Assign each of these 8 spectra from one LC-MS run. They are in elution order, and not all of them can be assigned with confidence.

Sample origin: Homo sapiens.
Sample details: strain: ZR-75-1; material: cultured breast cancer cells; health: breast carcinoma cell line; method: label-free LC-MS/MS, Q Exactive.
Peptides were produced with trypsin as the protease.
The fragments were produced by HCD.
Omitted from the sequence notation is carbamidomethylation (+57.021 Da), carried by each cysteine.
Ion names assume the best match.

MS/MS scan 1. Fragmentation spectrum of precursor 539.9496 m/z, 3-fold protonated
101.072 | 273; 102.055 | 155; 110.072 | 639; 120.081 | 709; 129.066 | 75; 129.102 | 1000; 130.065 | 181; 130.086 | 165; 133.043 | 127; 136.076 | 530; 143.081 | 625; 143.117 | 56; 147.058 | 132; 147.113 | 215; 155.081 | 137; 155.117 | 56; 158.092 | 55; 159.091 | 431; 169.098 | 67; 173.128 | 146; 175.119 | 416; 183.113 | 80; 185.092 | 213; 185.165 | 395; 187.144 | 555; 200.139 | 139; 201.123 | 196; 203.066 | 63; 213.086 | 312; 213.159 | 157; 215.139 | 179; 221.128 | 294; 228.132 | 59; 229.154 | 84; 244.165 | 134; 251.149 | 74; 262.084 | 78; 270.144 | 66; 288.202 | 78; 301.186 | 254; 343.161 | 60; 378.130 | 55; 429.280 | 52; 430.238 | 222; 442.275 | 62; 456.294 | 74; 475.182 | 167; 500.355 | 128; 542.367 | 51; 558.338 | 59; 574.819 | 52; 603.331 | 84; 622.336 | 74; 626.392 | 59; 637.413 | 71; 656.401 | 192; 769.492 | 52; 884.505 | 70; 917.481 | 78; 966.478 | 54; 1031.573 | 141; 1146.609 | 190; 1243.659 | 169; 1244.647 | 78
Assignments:
* 147.113 = y1 +K
* 244.165 = y2 +P
* 301.186 = y3 +G
* 429.280 = y4 +K
* 542.367 = y5 +L
* 656.401 = y6 +N
* 769.492 = y7 +L
* 884.505 = y8 +D
* 1031.573 = y9 +F
* 1146.609 = y10 +D
* 1243.659 = y11 +P
* 622.336 = y11++
* 130.086 = y1-NH3
* 129.102 = a1
* 343.161 = int. DLN
* 378.130 = int. DFD
* 475.182 = int. PDFD
* 120.081 = imm. F
Top candidate: [Carbamyl]-ISMPDFDLNLKGPK
Assignment confidence: almost certain, 99%
Calculated monoisotopic mass: 1616.8232 Da
Protein's organism: Homo sapiens
Precursor neutral mass: 1616.827 Da

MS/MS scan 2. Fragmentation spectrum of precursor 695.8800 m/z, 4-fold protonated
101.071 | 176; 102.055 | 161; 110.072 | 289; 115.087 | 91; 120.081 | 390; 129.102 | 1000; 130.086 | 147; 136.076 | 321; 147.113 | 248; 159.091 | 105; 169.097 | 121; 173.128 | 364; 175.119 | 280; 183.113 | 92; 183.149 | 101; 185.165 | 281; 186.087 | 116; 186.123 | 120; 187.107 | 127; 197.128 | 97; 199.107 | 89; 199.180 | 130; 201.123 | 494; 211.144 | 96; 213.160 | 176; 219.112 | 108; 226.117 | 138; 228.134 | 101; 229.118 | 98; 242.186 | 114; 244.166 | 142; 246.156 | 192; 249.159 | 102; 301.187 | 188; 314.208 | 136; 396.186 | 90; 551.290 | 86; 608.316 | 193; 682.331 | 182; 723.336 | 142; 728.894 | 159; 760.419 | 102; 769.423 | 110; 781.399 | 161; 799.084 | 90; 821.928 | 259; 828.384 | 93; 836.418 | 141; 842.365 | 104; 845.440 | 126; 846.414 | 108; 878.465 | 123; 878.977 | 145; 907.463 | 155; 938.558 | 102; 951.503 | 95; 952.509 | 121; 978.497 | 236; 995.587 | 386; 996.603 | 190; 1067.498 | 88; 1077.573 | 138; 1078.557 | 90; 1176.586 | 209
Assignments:
* 147.113 = y1 +K
* 244.166 = y2 +P
* 301.187 = y3 +G
* 938.558 = y9
* 995.587 = y10 +G
* 129.102 = y1-H2O
* 130.086 = y1-NH3
* 102.055 = imm. E
Top candidate: MKGEVDVSLANVEGDLKGPALDIKGPK
Assignment confidence: highly likely, 90%
Calculated monoisotopic mass: 2779.4790 Da
Protein's organism: Homo sapiens
Precursor neutral mass: 2779.491 Da

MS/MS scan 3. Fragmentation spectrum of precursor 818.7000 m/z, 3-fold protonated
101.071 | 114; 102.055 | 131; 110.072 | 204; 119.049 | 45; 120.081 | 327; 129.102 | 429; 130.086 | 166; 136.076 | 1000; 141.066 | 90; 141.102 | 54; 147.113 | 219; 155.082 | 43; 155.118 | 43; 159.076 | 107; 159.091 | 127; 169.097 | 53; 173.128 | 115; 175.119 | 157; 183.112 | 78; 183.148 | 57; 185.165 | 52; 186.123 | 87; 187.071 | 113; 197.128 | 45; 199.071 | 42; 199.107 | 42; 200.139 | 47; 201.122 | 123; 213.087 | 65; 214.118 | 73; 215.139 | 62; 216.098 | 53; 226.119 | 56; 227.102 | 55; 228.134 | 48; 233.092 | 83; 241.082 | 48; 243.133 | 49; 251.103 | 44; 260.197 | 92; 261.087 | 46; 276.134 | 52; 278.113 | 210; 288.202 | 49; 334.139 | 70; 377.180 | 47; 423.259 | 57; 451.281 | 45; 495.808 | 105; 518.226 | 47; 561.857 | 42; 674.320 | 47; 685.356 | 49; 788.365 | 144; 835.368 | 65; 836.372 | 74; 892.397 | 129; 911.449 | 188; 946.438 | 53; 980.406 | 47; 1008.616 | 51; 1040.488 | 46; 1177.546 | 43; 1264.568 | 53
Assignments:
* 147.113 = y1 +K
* 260.197 = y2 +L
* 423.259 = y3 +Y
* 685.356 = y5 +FD
* 911.449 = y7 +PE
* 1040.488 = y8 +E
* 1177.546 = y9 +H
* 187.071 = b2 +GE
* 129.102 = y1-H2O
* 130.086 = y1-NH3
* 159.076 = a2
* 199.107 = int. EP-CO
* 216.098 = int. QS
* 227.102 = int. EP
* 233.092 = int. YS-H2O
* 251.103 = int. YS
* 276.134 = int. FQ
* 377.180 = int. TFQ
* 101.071 = imm. Q
* 102.055 = imm. E
* 110.072 = imm. H
* 120.081 = imm. F
* 136.076 = imm. Y
Top candidate: GEYN[Deamidated]VYSTFQSHEPEFDYLK
Assignment confidence: about even, 50%
Alternatives: GEYNVYSTFQ[Deamidated]SHEPEFDYLK [less likely, 20%]; GEYNVYSTFQSHEPEFDYLK at M+1 [less likely, 15%]
Precursor neutral mass: 2453.078 Da

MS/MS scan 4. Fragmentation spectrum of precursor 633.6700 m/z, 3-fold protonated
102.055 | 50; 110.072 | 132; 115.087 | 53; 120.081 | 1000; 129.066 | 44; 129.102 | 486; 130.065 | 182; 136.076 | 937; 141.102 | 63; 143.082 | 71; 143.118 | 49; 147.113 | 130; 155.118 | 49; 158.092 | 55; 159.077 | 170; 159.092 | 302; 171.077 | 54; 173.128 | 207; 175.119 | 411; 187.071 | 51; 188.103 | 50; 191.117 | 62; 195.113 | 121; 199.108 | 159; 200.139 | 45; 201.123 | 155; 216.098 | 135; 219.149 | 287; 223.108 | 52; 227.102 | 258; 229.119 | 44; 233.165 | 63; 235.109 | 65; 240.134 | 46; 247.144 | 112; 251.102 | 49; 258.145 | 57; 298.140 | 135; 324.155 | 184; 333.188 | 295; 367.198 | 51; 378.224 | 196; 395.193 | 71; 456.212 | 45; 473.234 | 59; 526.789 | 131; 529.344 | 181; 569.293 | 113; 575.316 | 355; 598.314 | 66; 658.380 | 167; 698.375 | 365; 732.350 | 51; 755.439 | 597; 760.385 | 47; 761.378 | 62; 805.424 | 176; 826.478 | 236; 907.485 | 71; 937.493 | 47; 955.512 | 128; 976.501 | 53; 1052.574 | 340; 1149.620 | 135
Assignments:
* 175.119 = y1 +R
* 529.344 = y4 +LQI
* 658.380 = y5 +E
* 755.439 = y6 +P
* 378.224 = y6++
* 826.478 = y7 +A
* 955.512 = y8 +E
* 1052.574 = y9 +P
* 526.789 = y9++
* 1149.620 = y10 +P
* 575.316 = y10++
* 216.098 = b2 +NT
* 473.234 = b5 +SGL
* 158.092 = y1-NH3
* 456.212 = b5-NH3
* 569.293 = b6-NH3
* 732.350 = b7-NH3
* 188.103 = a2
* 195.113 = int. PP
* 199.108 = int. PE-CO
* 227.102 = int. PE
* 240.134 = int. SGL-H2O
* 258.145 = int. SGL
* 298.140 = int. PEA
* 324.155 = int. PPE
* 395.193 = int. PPEA
* 102.055 = imm. E
* 136.076 = imm. Y
Top candidate: NTSGLLYPPEAPELQIR at M+1
Assignment confidence: highly likely, 90%
Calculated monoisotopic mass: 1896.9945 Da
Protein's organism: Homo sapiens
Precursor neutral mass: 1897.988 Da (M+1 peak)

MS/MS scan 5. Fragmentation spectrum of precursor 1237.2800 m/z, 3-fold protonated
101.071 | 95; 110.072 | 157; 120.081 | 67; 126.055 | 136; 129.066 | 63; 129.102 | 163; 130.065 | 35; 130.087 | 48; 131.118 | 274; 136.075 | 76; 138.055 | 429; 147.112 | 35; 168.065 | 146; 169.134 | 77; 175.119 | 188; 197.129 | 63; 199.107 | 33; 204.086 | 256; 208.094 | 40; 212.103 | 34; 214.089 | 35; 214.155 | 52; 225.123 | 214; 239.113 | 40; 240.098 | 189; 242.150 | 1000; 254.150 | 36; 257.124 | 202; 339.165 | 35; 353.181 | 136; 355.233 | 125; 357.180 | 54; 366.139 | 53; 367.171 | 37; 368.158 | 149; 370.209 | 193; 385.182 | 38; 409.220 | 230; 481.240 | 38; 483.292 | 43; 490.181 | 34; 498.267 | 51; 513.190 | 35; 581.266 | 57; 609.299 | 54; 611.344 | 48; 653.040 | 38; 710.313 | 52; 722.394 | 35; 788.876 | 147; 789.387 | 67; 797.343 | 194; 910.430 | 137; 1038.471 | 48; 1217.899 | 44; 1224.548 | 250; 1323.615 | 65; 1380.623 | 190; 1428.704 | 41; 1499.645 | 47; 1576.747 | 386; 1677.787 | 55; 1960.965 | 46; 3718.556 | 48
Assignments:
* 175.119 = y1 +R
* 409.220 = y3 +YA
* 581.266 = y5 +GD
* 710.313 = y6 +E
* 797.343 = y7 +S
* 910.430 = y8 +L
* 1038.471 = y9 +Q
* 1224.548 = y11 +GE
* 1323.615 = y12 +V
* 1380.623 = y13 +G
* 1576.747 = y15 +PV
* 788.876 = y15++
* 1677.787 = y16 +T
* 1960.965 = y19 +GLL
* 242.150 = b2 +IQ
* 355.233 = b3 +L
* 483.292 = b4 +Q
* 611.344 = b5 +Q
* 225.123 = b2-NH3
* 722.394 = b6-NH3
* 214.155 = a2
* 169.134 = int. PV-CO
* 197.129 = int. PV
* 199.107 = int. TP
* 254.150 = int. PVG
* 257.124 = int. QQ
* 370.209 = int. QLQ
* 385.182 = int. QQQ
* 498.267 = int. QLQQ
* 101.071 = imm. Q
* 110.072 = imm. H
* 136.075 = imm. Y
Top candidate: IQLQQQQQQSCQ[Deamidated]HLGLLTPVGVGEQLSEGDYAR
Assignment confidence: less likely, 30%
Alternatives: IQLQQQQQQ[Deamidated]SCQHLGLLTPVGVGEQLSEGDYAR [less likely, 25%]; IQLQQQQQQSCQHLGLLTPVGVGEQLSEGDYAR at M+1 [less likely, 15%]; IQLQQQQQ[Deamidated]QSCQHLGLLTPVGVGEQLSEGDYAR [less likely, 10%]; something else [less likely, 20%]
Precursor neutral mass: 3708.818 Da

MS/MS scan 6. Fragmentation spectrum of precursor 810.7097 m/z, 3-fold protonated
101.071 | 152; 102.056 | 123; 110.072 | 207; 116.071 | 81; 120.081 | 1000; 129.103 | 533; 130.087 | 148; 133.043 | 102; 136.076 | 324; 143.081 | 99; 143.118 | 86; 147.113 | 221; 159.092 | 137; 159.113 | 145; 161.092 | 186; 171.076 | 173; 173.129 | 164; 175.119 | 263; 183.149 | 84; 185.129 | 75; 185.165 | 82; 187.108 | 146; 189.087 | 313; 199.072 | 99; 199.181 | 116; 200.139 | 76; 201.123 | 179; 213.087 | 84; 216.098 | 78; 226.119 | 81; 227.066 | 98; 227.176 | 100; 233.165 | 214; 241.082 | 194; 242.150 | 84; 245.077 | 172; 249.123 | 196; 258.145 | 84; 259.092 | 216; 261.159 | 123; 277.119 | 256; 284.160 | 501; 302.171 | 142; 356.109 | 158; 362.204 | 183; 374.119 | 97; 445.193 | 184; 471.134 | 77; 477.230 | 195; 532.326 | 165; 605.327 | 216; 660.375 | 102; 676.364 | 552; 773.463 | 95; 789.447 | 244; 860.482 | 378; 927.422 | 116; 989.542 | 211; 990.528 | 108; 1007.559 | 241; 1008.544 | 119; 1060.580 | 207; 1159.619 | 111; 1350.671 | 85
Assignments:
* 147.113 = y1 +K
* 362.204 = y3 +SQ
* 477.230 = y4 +D
* 605.327 = y5 +K
* 676.364 = y6 +A
* 789.447 = y7 +I
* 860.482 = y8 +A
* 1007.559 = y9 +F
* 189.087 = b2 +TS
* 302.171 = b3 +L
* 129.103 = y1-H2O
* 130.087 = y1-NH3
* 258.145 = y2-NH3
* 989.542 = y9-H2O
* 990.528 = y9-NH3
* 171.076 = b2-H2O
* 284.160 = b3-H2O
* 161.092 = a2
* 173.129 = int. SL-CO
* 185.129 = int. AI
* 200.139 = int. AK
* 201.123 = int. SL
* 216.098 = int. SQ
* 227.066 = int. ED-H2O
* 233.165 = int. LF-CO
* 241.082 = int. EE-H2O
* 245.077 = int. ED
* 249.123 = int. FE-CO
* 259.092 = int. EE
* 261.159 = int. LF
* 277.119 = int. FE
* 356.109 = int. EED-H2O
* 374.119 = int. EED
* 101.071 = imm. Q
* 102.056 = imm. E
* 120.081 = imm. F
Top candidate: TSLFEEDEEDDLFAIAKDSQK
Assignment confidence: almost certain, 99%
Calculated monoisotopic mass: 2429.1122 Da
Protein's organism: Homo sapiens
Precursor neutral mass: 2429.107 Da

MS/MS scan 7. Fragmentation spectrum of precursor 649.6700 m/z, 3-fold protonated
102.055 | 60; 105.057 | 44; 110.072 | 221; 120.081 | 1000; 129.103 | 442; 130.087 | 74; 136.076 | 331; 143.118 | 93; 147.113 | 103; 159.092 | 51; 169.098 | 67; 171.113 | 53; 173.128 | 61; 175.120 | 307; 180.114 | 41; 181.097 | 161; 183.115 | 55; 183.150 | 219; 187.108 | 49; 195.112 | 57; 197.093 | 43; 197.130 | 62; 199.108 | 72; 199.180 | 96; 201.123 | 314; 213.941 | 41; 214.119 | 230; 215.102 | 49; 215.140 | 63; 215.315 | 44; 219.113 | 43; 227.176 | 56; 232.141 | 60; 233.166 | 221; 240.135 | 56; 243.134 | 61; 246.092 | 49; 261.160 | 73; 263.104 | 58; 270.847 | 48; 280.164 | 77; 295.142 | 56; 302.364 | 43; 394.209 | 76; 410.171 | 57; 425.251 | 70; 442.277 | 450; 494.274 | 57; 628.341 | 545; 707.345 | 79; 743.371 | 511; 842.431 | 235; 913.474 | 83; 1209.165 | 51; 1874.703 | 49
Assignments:
* 175.120 = y1 +R
* 232.141 = y2 +G
* 442.277 = y4 +PL
* 628.341 = y6 +GE
* 743.371 = y7 +D
* 842.431 = y8 +V
* 913.474 = y9 +A
* 214.119 = b2 +VN
* 425.251 = y4-NH3
* 197.093 = b2-NH3
* 394.209 = b4-H2O
* 143.118 = int. AV-CO
* 171.113 = int. AV
* 173.128 = int. TV-CO
* 181.097 = int. PT-H2O
* 183.115 = int. TV-H2O
* 187.108 = int. VD-CO
* 199.108 = int. PT
* 201.123 = int. TV
* 215.102 = int. VD
* 263.104 = int. FD
* 295.142 = int. FF
* 410.171 = int. FFD
* 707.345 = int. PTVFFD
* 102.055 = imm. E
* 120.081 = imm. F
Top candidate: VNPTVFFDIAVDGEPLGR at M+1
Assignment confidence: highly likely, 90%
Calculated monoisotopic mass: 1944.9945 Da
Protein's organism: Homo sapiens
Precursor neutral mass: 1945.988 Da (M+1 peak)

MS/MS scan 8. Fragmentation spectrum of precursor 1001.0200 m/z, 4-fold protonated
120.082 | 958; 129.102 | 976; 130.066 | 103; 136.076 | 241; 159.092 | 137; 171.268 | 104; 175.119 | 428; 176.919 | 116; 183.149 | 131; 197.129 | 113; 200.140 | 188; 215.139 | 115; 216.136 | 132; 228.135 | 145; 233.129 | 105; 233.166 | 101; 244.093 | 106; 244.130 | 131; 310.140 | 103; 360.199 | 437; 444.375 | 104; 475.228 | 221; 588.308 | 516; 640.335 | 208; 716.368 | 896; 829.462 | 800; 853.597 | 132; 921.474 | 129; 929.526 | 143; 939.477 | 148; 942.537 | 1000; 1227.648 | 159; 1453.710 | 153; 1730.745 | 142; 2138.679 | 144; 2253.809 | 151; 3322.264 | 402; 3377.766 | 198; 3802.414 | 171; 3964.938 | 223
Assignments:
* 175.119 = y1 +R
* 360.199 = y3 +NA
* 475.228 = y4 +D
* 588.308 = y5 +I
* 716.368 = y6 +Q
* 829.462 = y7 +L
* 942.537 = y8 +L
* 197.129 = int. TI-H2O
* 200.140 = int. LN-CO
* 215.139 = int. TI
* 216.136 = int. SK
* 228.135 = int. LN
* 244.093 = int. N[Deamidated]Q
* 244.130 = int. KN[Deamidated]
* 136.076 = imm. Y
Top candidate: DYSKYYKTIDDLKN[Deamidated]QILNLTTDNANILLQIDNAR
Assignment confidence: less likely, 10%
Alternatives: DYSKYYKTIDDLKNQILNLTTDN[Deamidated]ANILLQIDNAR [less likely, 10%]; DYSKYYKTIDDLKNQILN[Deamidated]LTTDNANILLQIDNAR [less likely, 10%]; DYSKYYKTIDDLKNQ[Deamidated]ILNLTTDNANILLQIDNAR [less likely, 5%]; something else [more likely than not, 65%]
Positional isomers that this scan does not fully resolve.
Precursor neutral mass: 4000.051 Da